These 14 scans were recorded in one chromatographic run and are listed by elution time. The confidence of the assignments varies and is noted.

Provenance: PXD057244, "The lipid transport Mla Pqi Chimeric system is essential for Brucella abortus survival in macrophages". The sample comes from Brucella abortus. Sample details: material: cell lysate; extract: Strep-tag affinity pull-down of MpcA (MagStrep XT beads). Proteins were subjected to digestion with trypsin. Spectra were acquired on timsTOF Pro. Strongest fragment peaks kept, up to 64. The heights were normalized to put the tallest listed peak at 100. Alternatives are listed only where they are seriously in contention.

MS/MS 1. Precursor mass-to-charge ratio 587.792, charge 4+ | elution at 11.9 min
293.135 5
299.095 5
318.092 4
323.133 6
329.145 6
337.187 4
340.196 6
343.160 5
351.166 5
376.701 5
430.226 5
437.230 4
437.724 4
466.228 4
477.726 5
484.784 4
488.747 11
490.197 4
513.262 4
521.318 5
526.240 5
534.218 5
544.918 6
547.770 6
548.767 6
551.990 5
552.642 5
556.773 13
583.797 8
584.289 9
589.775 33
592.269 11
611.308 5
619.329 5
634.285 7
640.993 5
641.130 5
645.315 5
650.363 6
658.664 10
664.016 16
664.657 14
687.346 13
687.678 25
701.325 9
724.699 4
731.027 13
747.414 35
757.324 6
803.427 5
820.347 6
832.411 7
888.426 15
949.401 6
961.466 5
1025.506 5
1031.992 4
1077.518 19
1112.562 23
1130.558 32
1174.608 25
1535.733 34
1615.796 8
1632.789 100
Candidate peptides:
#1 GTEAASAKPPAAEAAHAEARPC[Carbamidomethyl]GK | probable, 90%
Molecular formula: C97H158N32O34S
Backbone bonds with an ion: 8 of 23
From protein: Phosphatase, Ppx/GppA family (BruAb2_0544, Q578H3)
Precursor neutral mass: 2347.139 Da
Peak labels:
293.135 5 ?
299.095 5 ?
318.092 4 ?
323.133 6 ?
329.145 6 ?
337.187 4 internal-PPAA
340.196 6 ?
343.160 5 internal-AAEA
351.166 5 ?
376.701 5 ?
430.226 5 ?
437.230 4 ?
437.724 4 ?
466.228 4 internal-PPAAE
477.726 5 ?
484.784 4 ?
488.747 11 ?
490.197 4 ?
513.262 4 ?
521.318 5 ?
526.240 5 ?
534.218 5 ?
544.918 6 ?
547.770 6 ?
548.767 6 y10++
551.990 5 ?
552.642 5 ?
556.773 13 ?
583.797 8 ?
584.289 9 y11++
589.775 33 ?
592.269 11 ?
611.308 5 y18+++
619.329 5 ?
634.285 7 ?
640.993 5 ?
641.130 5 ?
645.315 5 ?
650.363 6 ?
658.664 10 ?
664.016 16 ?
664.657 14 ?
687.346 13 ?
687.678 25 y21+++
701.325 9 ?
724.699 4 ?
731.027 13 ?
747.414 35 ?
757.324 6 ?
803.427 5 ?
820.347 6 ?
832.411 7 ?
888.426 15 y8
949.401 6 ?
961.466 5 ?
1025.506 5 y9
1031.992 4 ?
1077.518 19 ?
1112.562 23 ?
1130.558 32 ?
1174.608 25 ?
1535.733 34 y15
1615.796 8 ?
1632.789 100 y16

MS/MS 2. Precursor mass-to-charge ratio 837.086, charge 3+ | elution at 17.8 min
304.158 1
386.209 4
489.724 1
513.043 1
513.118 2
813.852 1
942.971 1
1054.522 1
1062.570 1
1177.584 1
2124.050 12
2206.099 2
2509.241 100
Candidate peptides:
#1 GVSAAPAAPVAARPASSADDASREER | uncertain, 60%
#2 anything else | uncertain, 40%
Precursor neutral mass: 2508.236 Da
Peak labels:
304.158 1 y2
386.209 4 b5
489.724 1 ?
513.043 1 ?
513.118 2 ?
813.852 1 ?
942.971 1 y18++
1054.522 1 ?
1062.570 1 ?
1177.584 1 ?
2124.050 12 y21
2206.099 2 b24
2509.241 100 p

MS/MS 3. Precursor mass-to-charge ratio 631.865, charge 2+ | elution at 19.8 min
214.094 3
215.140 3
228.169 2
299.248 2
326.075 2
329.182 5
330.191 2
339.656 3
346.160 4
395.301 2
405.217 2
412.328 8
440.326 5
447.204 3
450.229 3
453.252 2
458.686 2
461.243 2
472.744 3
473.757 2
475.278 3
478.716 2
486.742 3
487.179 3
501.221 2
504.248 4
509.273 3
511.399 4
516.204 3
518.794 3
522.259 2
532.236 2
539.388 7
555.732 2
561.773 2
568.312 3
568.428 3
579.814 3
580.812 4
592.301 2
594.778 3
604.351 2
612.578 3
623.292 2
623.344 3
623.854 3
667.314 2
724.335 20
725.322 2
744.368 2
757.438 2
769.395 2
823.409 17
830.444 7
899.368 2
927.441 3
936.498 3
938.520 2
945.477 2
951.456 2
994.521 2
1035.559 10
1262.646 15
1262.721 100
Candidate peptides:
#1 KVVIVGYGSQGR | secure, 99%
Molecular formula: C56H95N17O16
Backbone bonds with an ion: 6 of 11
From protein: Ketol-acid reductoisomerase (NADP(+)) (ilvC, Q57CC7)
Precursor neutral mass: 1261.715 Da
Peak labels:
214.094 3 ?
215.140 3 ?
228.169 2 b2
299.248 2 a3
326.075 2 ?
329.182 5 ?
330.191 2 ?
339.656 3 ?
346.160 4 ?
395.301 2 ?
405.217 2 ?
412.328 8 a4
440.326 5 b4
447.204 3 ?
450.229 3 ?
453.252 2 ?
458.686 2 ?
461.243 2 ?
472.744 3 ?
473.757 2 ?
475.278 3 ?
478.716 2 ?
486.742 3 ?
487.179 3 ?
501.221 2 ?
504.248 4 y5
509.273 3 y10-H2O++
511.399 4 a5
516.204 3 ?
518.794 3 ?
522.259 2 ?
532.236 2 ?
539.388 7 b5
555.732 2 ?
561.773 2 ?
568.312 3 ?
568.428 3 ?
579.814 3 ?
580.812 4 ?
592.301 2 ?
594.778 3 ?
604.351 2 ?
612.578 3 ?
623.292 2 ?
623.344 3 p-NH3++
623.854 3 ?
667.314 2 y6
724.335 20 y7
725.322 2 ?
744.368 2 ?
757.438 2 ?
769.395 2 ?
823.409 17 y8
830.444 7 ?
899.368 2 ?
927.441 3 ?
936.498 3 y9
938.520 2 ?
945.477 2 ?
951.456 2 ?
994.521 2 ?
1035.559 10 y10
1262.646 15 ?
1262.721 100 p

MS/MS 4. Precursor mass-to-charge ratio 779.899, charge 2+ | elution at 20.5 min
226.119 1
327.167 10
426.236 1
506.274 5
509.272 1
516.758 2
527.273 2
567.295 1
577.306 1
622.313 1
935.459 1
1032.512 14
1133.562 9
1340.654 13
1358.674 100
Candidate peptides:
#1 TVPQTPQTEAPAYR | probable, 90%
Molecular formula: C68H107N19O23
Backbone bonds with an ion: 6 of 13
From protein: AMP nucleosidase (BruAb2_0967, Q576T6)
Precursor neutral mass: 1557.783 Da
Peak labels:
226.119 1 internal-PQ
327.167 10 internal-PQT
426.236 1 b4
506.274 5 y4
509.272 1 b5-H2O
516.758 2 y9++
527.273 2 ?
567.295 1 ?
577.306 1 y5
622.313 1 y11-H2O++
935.459 1 y8
1032.512 14 y9
1133.562 9 y10
1340.654 13 y12-H2O
1358.674 100 y12

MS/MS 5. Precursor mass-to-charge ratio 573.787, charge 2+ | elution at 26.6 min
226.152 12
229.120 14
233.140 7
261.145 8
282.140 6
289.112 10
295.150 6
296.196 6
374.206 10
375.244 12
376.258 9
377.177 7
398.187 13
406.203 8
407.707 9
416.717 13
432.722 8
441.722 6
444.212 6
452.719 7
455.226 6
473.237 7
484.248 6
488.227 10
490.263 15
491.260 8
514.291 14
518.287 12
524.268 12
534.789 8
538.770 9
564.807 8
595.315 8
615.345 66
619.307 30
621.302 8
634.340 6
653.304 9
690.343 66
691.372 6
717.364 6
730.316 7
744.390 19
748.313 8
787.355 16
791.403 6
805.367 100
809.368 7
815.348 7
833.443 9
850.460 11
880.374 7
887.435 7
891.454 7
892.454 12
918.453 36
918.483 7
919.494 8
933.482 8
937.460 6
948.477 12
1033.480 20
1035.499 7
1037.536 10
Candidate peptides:
#1 LDLDAEDTVR | secure, 99%
Molecular formula: C47H79N13O20
Backbone bonds with an ion: 6 of 9
From protein: DNA-directed RNA polymerase subunit beta (rpoB, Q57CP8)
Precursor neutral mass: 1145.559 Da
Peak labels:
226.152 12 ?
229.120 14 b2
233.140 7 ?
261.145 8 ?
282.140 6 ?
289.112 10 ?
295.150 6 ?
296.196 6 ?
374.206 10 ?
375.244 12 ?
376.258 9 ?
377.177 7 ?
398.187 13 ?
406.203 8 ?
407.707 9 ?
416.717 13 ?
432.722 8 ?
441.722 6 ?
444.212 6 ?
452.719 7 ?
455.226 6 ?
473.237 7 y4-NH3
484.248 6 ?
488.227 10 ?
490.263 15 y4
491.260 8 ?
514.291 14 ?
518.287 12 ?
524.268 12 ?
534.789 8 ?
538.770 9 ?
564.807 8 ?
595.315 8 ?
615.345 66 ?
619.307 30 y5
621.302 8 ?
634.340 6 ?
653.304 9 ?
690.343 66 y6
691.372 6 ?
717.364 6 ?
730.316 7 ?
744.390 19 ?
748.313 8 ?
787.355 16 y7-H2O
791.403 6 ?
805.367 100 y7
809.368 7 ?
815.348 7 ?
833.443 9 ?
850.460 11 ?
880.374 7 ?
887.435 7 ?
891.454 7 ?
892.454 12 ?
918.453 36 y8
918.483 7 ?
919.494 8 ?
933.482 8 ?
937.460 6 ?
948.477 12 ?
1033.480 20 y9
1035.499 7 ?
1037.536 10 ?
Probable co-eluting peptide: EAGFEPTLER [z=2] - 615.345 is y5, 744.390 is y6, 891.454 is y7, 948.477 is y8

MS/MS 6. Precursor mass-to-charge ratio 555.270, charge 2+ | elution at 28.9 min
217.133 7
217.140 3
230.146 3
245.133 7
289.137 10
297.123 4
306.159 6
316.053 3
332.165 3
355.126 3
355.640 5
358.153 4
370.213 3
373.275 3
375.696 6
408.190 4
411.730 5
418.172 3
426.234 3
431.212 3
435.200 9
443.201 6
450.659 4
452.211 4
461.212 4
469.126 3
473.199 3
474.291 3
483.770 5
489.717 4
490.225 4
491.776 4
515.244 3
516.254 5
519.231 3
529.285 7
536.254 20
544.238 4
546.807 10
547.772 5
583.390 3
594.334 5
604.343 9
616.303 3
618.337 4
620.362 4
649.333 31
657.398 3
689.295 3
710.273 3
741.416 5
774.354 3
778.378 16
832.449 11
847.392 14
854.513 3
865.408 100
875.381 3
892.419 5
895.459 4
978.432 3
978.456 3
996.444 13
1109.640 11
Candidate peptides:
#1 LMSEITEMR | secure, 99%
Molecular formula: C45H80N12O16S2
Backbone bonds with an ion: 7 of 8
From protein: Myosin-14 (BruAb1_1582, Q57BS7)
Precursor neutral mass: 1108.525 Da
Peak labels:
217.133 7 ?
217.140 3 a2
230.146 3 ?
245.133 7 b2
289.137 10 y2-NH3
297.123 4 ?
306.159 6 y2
316.053 3 ?
332.165 3 b3
355.126 3 ?
355.640 5 ?
358.153 4 ?
370.213 3 ?
373.275 3 ?
375.696 6 ?
408.190 4 ?
411.730 5 ?
418.172 3 y3-NH3
426.234 3 ?
431.212 3 internal-SEIT
435.200 9 y3
443.201 6 b4-H2O
450.659 4 ?
452.211 4 ?
461.212 4 b4
469.126 3 ?
473.199 3 ?
474.291 3 ?
483.770 5 ?
489.717 4 y8-H2O++
490.225 4 ?
491.776 4 ?
515.244 3 ?
516.254 5 ?
519.231 3 y4-NH3
529.285 7 ?
536.254 20 y4
544.238 4 ?
546.807 10 ?
547.772 5 ?
583.390 3 ?
594.334 5 ?
604.343 9 ?
616.303 3 ?
618.337 4 ?
620.362 4 ?
649.333 31 y5
657.398 3 ?
689.295 3 ?
710.273 3 ?
741.416 5 ?
774.354 3 ?
778.378 16 y6
832.449 11 ?
847.392 14 y7-H2O
854.513 3 ?
865.408 100 y7
875.381 3 ?
892.419 5 ?
895.459 4 ?
978.432 3 y8-H2O
978.456 3 ?
996.444 13 y8
1109.640 11 ?

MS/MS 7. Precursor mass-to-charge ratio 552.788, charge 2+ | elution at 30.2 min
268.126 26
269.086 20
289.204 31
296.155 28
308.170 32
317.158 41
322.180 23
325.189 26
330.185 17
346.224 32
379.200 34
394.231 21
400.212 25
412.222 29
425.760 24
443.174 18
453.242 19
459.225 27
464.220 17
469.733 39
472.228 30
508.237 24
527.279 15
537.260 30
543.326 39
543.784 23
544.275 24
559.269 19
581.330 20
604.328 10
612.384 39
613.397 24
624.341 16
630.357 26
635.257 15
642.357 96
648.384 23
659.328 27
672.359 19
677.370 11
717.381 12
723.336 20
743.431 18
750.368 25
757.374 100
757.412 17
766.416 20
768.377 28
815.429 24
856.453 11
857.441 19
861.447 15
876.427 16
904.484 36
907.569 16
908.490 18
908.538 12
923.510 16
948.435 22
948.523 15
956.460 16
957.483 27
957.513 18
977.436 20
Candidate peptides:
#1 FTVDPALEGR | probable, 90%
Molecular formula: C49H77N13O16
Backbone bonds with an ion: 4 of 9
From protein: Multicopper oxidase CueO (BruAb2_0526, Q578I9)
Precursor neutral mass: 1103.561 Da
Peak labels:
268.126 26 ?
269.086 20 ?
289.204 31 ?
296.155 28 ?
308.170 32 ?
317.158 41 ?
322.180 23 ?
325.189 26 ?
330.185 17 b3-H2O
346.224 32 ?
379.200 34 y7++
394.231 21 ?
400.212 25 ?
412.222 29 ?
425.760 24 ?
443.174 18 ?
453.242 19 ?
459.225 27 ?
464.220 17 ?
469.733 39 ?
472.228 30 ?
508.237 24 ?
527.279 15 ?
537.260 30 ?
543.326 39 ?
543.784 23 p-H2O++
544.275 24 p-NH3++
559.269 19 ?
581.330 20 ?
604.328 10 ?
612.384 39 ?
613.397 24 ?
624.341 16 y6-H2O
630.357 26 ?
635.257 15 ?
642.357 96 y6
648.384 23 ?
659.328 27 ?
672.359 19 ?
677.370 11 ?
717.381 12 ?
723.336 20 ?
743.431 18 ?
750.368 25 ?
757.374 100 y7
757.412 17 ?
766.416 20 ?
768.377 28 ?
815.429 24 ?
856.453 11 y8
857.441 19 ?
861.447 15 ?
876.427 16 ?
904.484 36 ?
907.569 16 ?
908.490 18 ?
908.538 12 ?
923.510 16 ?
948.435 22 ?
948.523 15 ?
956.460 16 ?
957.483 27 ?
957.513 18 y9
977.436 20 ?

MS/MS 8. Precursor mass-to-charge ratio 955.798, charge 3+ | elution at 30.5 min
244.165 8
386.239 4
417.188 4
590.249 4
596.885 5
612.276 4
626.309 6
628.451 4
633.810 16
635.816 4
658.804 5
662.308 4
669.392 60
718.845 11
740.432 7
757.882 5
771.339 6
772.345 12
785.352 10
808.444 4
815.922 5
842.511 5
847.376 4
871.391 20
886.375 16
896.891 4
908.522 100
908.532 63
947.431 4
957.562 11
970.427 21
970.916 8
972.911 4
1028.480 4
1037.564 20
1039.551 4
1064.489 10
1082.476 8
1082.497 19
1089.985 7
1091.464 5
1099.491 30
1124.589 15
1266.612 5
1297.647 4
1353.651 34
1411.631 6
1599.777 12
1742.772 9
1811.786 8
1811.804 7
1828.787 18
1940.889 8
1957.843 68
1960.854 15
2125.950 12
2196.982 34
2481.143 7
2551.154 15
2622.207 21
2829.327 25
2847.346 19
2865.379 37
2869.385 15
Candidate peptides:
#1 KAEC[Carbamidomethyl]GPGADPVALSTDGDSEPAAPSVAAPK | probable, 90%
Molecular formula: C120H193N33O46S
Backbone bonds with an ion: 14 of 29
From protein: Antifreeze protein (BruAb1_0651, Q57EA8)
Precursor neutral mass: 2864.372 Da
Peak labels:
244.165 8 y2
386.239 4 y4
417.188 4 ?
590.249 4 ?
596.885 5 ?
612.276 4 ?
626.309 6 ?
628.451 4 ?
633.810 16 b13++
635.816 4 ?
658.804 5 ?
662.308 4 ?
669.392 60 y7
718.845 11 b15-H2O++
740.432 7 y8
757.882 5 ?
771.339 6 b8
772.345 12 ?
785.352 10 b16++
808.444 4 ?
815.922 5 ?
842.511 5 ?
847.376 4 ?
871.391 20 b18++
886.375 16 b9
896.891 4 ?
908.522 100 y10
908.532 63 ?
947.431 4 ?
957.562 11 ?
970.427 21 b20-H2O++
970.916 8 b20-NH3++
972.911 4 ?
1028.480 4 ?
1037.564 20 y11
1039.551 4 ?
1064.489 10 b11-H2O
1082.476 8 ?
1082.497 19 b11
1089.985 7 b23-H2O++
1091.464 5 ?
1099.491 30 ?
1124.589 15 y12
1266.612 5 b13
1297.647 4 ?
1353.651 34 b14
1411.631 6 ?
1599.777 12 y17
1742.772 9 ?
1811.786 8 b19-NH3
1811.804 7 ?
1828.787 18 b19
1940.889 8 ?
1957.843 68 b20
1960.854 15 ?
2125.950 12 b22
2196.982 34 b23
2481.143 7 ?
2551.154 15 b27
2622.207 21 b28
2829.327 25 ?
2847.346 19 ?
2865.379 37 ?
2869.385 15 ?

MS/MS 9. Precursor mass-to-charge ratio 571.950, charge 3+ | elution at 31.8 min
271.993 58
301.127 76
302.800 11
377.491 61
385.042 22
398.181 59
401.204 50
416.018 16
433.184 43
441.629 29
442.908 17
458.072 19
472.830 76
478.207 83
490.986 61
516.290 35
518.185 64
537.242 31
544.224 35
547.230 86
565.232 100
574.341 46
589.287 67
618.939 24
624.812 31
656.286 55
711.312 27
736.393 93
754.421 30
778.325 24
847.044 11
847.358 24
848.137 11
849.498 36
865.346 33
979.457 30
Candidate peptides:
#1 YHPHGDASIYDALVR | probable, 90%
Molecular formula: C77H112N22O23
Backbone bonds with an ion: 5 of 14
From protein: DNA gyrase subunit A (gyrA, Q57D40)
Precursor neutral mass: 1712.828 Da
Peak labels:
271.993 58 ?
301.127 76 b2
302.800 11 ?
377.491 61 ?
385.042 22 ?
398.181 59 b3
401.204 50 ?
416.018 16 ?
433.184 43 b8++
441.629 29 ?
442.908 17 ?
458.072 19 ?
472.830 76 ?
478.207 83 ?
490.986 61 ?
516.290 35 ?
518.185 64 ?
537.242 31 ?
544.224 35 ?
547.230 86 ?
565.232 100 internal-PHGDAS
574.341 46 ?
589.287 67 ?
618.939 24 ?
624.812 31 ?
656.286 55 ?
711.312 27 ?
736.393 93 y6
754.421 30 ?
778.325 24 b7
847.044 11 ?
847.358 24 b8-H2O
848.137 11 ?
849.498 36 y7
865.346 33 b8
979.457 30 ?

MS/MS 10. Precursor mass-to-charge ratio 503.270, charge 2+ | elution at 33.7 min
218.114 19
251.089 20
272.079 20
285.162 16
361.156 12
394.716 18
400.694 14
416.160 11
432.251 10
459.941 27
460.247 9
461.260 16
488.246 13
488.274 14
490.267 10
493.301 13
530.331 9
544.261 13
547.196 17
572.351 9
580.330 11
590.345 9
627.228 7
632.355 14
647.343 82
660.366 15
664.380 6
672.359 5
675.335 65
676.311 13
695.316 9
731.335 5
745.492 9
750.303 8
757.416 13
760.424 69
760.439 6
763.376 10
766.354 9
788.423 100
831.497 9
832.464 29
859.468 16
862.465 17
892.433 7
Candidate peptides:
#1 RFNAWLAQ | probable, 85%
#2 anything else | outside chance, 15%
Molecular formula: C47H68N14O11
Backbone bonds with an ion: 3 of 7
From protein: Hypothetical spermidine/putrescine ABC transporter, periplasmic spermidine/putrescine-binding protein (BruAb2_0855, Q577D8)
Precursor neutral mass: 1004.525 Da
Peak labels:
218.114 19 y2
251.089 20 ?
272.079 20 ?
285.162 16 ?
361.156 12 ?
394.716 18 b6++
400.694 14 ?
416.160 11 ?
432.251 10 ?
459.941 27 ?
460.247 9 ?
461.260 16 ?
488.246 13 ?
488.274 14 ?
490.267 10 ?
493.301 13 ?
530.331 9 ?
544.261 13 ?
547.196 17 ?
572.351 9 ?
580.330 11 ?
590.345 9 ?
627.228 7 ?
632.355 14 ?
647.343 82 a5
660.366 15 ?
664.380 6 ?
672.359 5 ?
675.335 65 b5
676.311 13 ?
695.316 9 ?
731.335 5 ?
745.492 9 ?
750.303 8 ?
757.416 13 ?
760.424 69 a6
760.439 6 ?
763.376 10 ?
766.354 9 ?
788.423 100 b6
831.497 9 ?
832.464 29 ?
859.468 16 b7
862.465 17 ?
892.433 7 ?

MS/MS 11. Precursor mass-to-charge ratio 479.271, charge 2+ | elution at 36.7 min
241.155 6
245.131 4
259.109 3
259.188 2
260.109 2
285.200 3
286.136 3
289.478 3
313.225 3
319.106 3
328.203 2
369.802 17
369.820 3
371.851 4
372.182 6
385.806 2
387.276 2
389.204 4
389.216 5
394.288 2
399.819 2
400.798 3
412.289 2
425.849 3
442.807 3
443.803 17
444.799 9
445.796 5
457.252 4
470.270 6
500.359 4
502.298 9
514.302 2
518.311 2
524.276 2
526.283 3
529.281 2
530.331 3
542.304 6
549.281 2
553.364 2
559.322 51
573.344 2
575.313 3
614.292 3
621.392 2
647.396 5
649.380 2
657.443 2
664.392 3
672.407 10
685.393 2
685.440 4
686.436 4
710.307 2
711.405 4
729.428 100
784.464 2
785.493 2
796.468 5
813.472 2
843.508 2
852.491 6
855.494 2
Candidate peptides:
#1 DIGLGLVDR | secure, 99%
Molecular formula: C41H72N12O14
Backbone bonds with an ion: 5 of 8
From protein: UbiH/COQ6 monooxygenase family (BruAb1_1875, Q57AZ7)
Precursor neutral mass: 956.527 Da
Peak labels:
241.155 6 ?
245.131 4 ?
259.109 3 ?
259.188 2 ?
260.109 2 ?
285.200 3 ?
286.136 3 ?
289.478 3 ?
313.225 3 ?
319.106 3 ?
328.203 2 ?
369.802 17 ?
369.820 3 ?
371.851 4 ?
372.182 6 ?
385.806 2 ?
387.276 2 ?
389.204 4 ?
389.216 5 y3
394.288 2 ?
399.819 2 ?
400.798 3 ?
412.289 2 ?
425.849 3 ?
442.807 3 ?
443.803 17 ?
444.799 9 ?
445.796 5 ?
457.252 4 ?
470.270 6 p-H2O++
500.359 4 ?
502.298 9 y4
514.302 2 ?
518.311 2 ?
524.276 2 ?
526.283 3 ?
529.281 2 ?
530.331 3 ?
542.304 6 ?
549.281 2 ?
553.364 2 ?
559.322 51 y5
573.344 2 ?
575.313 3 ?
614.292 3 ?
621.392 2 ?
647.396 5 ?
649.380 2 ?
657.443 2 ?
664.392 3 ?
672.407 10 y6
685.393 2 ?
685.440 4 ?
686.436 4 ?
710.307 2 ?
711.405 4 ?
729.428 100 y7
784.464 2 ?
785.493 2 ?
796.468 5 ?
813.472 2 ?
843.508 2 ?
852.491 6 ?
855.494 2 ?

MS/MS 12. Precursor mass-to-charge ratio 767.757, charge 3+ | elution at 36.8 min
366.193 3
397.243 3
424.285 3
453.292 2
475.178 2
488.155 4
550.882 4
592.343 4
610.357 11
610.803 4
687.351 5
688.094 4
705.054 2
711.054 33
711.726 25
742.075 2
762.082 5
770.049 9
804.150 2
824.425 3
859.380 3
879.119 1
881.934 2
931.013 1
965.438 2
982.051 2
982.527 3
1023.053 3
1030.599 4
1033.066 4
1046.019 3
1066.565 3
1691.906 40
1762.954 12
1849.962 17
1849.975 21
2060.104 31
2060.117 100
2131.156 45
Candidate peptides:
#1 AVAPISAPELEPVRETAAPVGAR | probable, 90%
Molecular formula: C101H169N29O32
Backbone bonds with an ion: 6 of 22
From protein: HemY N-terminal domain-containing protein (BruAb1_1861, Q57B11)
Precursor neutral mass: 2300.249 Da
Peak labels:
366.193 3 ?
397.243 3 ?
424.285 3 ?
453.292 2 ?
475.178 2 ?
488.155 4 ?
550.882 4 ?
592.343 4 b7-H2O
610.357 11 b7
610.803 4 ?
687.351 5 ?
688.094 4 ?
705.054 2 ?
711.054 33 y21+++
711.726 25 ?
742.075 2 ?
762.082 5 p-NH3+++
770.049 9 ?
804.150 2 ?
824.425 3 ?
859.380 3 ?
879.119 1 ?
881.934 2 ?
931.013 1 ?
965.438 2 ?
982.051 2 y19++
982.527 3 ?
1023.053 3 ?
1030.599 4 ?
1033.066 4 ?
1046.019 3 ?
1066.565 3 ?
1691.906 40 y16
1762.954 12 y17
1849.962 17 ?
1849.975 21 y18
2060.104 31 ?
2060.117 100 y20
2131.156 45 y21

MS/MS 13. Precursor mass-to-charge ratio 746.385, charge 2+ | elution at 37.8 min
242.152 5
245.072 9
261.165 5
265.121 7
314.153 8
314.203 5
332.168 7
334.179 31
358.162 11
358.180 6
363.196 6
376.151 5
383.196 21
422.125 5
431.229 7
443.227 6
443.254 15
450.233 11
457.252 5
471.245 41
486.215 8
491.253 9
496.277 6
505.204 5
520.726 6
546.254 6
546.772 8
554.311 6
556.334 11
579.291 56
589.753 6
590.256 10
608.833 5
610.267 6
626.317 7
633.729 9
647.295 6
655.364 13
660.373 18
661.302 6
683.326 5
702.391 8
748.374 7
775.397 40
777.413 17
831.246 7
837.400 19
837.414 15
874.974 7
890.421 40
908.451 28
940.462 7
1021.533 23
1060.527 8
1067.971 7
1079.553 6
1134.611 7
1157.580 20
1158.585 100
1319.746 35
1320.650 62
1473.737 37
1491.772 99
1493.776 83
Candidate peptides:
#1 LDELLAGEAQGFTK | probable, 85%
#2 anything else | outside chance, 15%
Molecular formula: C66H106N16O23
Backbone bonds with an ion: 4 of 13
From protein: Small ribosomal subunit protein uS2 (rpsB, Q57CX7)
Precursor neutral mass: 1490.755 Da
Peak labels:
242.152 5 ?
245.072 9 ?
261.165 5 ?
265.121 7 ?
314.153 8 ?
314.203 5 ?
332.168 7 ?
334.179 31 ?
358.162 11 b3
358.180 6 ?
363.196 6 ?
376.151 5 ?
383.196 21 ?
422.125 5 ?
431.229 7 ?
443.227 6 ?
443.254 15 a4
450.233 11 ?
457.252 5 ?
471.245 41 b4
486.215 8 ?
491.253 9 ?
496.277 6 ?
505.204 5 ?
520.726 6 ?
546.254 6 ?
546.772 8 ?
554.311 6 ?
556.334 11 ?
579.291 56 ?
589.753 6 ?
590.256 10 ?
608.833 5 ?
610.267 6 ?
626.317 7 ?
633.729 9 ?
647.295 6 ?
655.364 13 b6
660.373 18 ?
661.302 6 ?
683.326 5 ?
702.391 8 ?
748.374 7 ?
775.397 40 ?
777.413 17 ?
831.246 7 ?
837.400 19 ?
837.414 15 y8
874.974 7 ?
890.421 40 y9-H2O
908.451 28 y9
940.462 7 ?
1021.533 23 y10
1060.527 8 ?
1067.971 7 ?
1079.553 6 b11-H2O
1134.611 7 y11
1157.580 20 ?
1158.585 100 ?
1319.746 35 ?
1320.650 62 ?
1473.737 37 ?
1491.772 99 p
1493.776 83 ?
Probable co-eluting peptide: GIYPAVDPLDSTSR [z=2] - 334.179 is b3, 363.196 is y3, 431.229 is b4, 450.233 is y4, 775.397 is y7, 1060.527 is y10, 1157.580 is y11, 1320.650 is y12

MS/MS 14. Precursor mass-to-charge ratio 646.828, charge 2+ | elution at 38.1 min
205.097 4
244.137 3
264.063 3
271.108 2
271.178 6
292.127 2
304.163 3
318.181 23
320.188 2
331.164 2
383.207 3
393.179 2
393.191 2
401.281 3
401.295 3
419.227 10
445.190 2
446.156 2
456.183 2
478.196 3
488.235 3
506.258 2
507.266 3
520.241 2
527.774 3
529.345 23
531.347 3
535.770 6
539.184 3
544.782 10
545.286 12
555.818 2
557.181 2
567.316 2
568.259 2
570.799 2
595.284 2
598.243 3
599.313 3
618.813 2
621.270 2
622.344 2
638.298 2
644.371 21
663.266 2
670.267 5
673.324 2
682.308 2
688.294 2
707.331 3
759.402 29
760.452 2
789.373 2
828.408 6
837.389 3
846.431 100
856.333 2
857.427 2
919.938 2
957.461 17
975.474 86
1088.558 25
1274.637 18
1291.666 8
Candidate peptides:
#1 GFLESDDQLLR | secure, 99%
Molecular formula: C56H89N15O20
Backbone bonds with an ion: 6 of 10
From protein: Proline iminopeptidase (pip, Q57F44)
Precursor neutral mass: 1291.641 Da
Peak labels:
205.097 4 b2
244.137 3 ?
264.063 3 ?
271.108 2 ?
271.178 6 y2-NH3
292.127 2 ?
304.163 3 ?
318.181 23 b3
320.188 2 ?
331.164 2 ?
383.207 3 ?
393.179 2 ?
393.191 2 ?
401.281 3 ?
401.295 3 ?
419.227 10 ?
445.190 2 internal-LESD
446.156 2 ?
456.183 2 ?
478.196 3 ?
488.235 3 y8++
506.258 2 ?
507.266 3 ?
520.241 2 ?
527.774 3 ?
529.345 23 y4
531.347 3 ?
535.770 6 ?
539.184 3 ?
544.782 10 y9++
545.286 12 y9++ isotope
555.818 2 ?
557.181 2 ?
567.316 2 ?
568.259 2 ?
570.799 2 ?
595.284 2 ?
598.243 3 ?
599.313 3 ?
618.813 2 ?
621.270 2 ?
622.344 2 ?
638.298 2 ?
644.371 21 y5
663.266 2 ?
670.267 5 ?
673.324 2 ?
682.308 2 ?
688.294 2 ?
707.331 3 ?
759.402 29 y6
760.452 2 ?
789.373 2 ?
828.408 6 ?
837.389 3 ?
846.431 100 y7
856.333 2 ?
857.427 2 ?
919.938 2 ?
957.461 17 y8-H2O
975.474 86 y8
1088.558 25 y9
1274.637 18 ?
1291.666 8 ?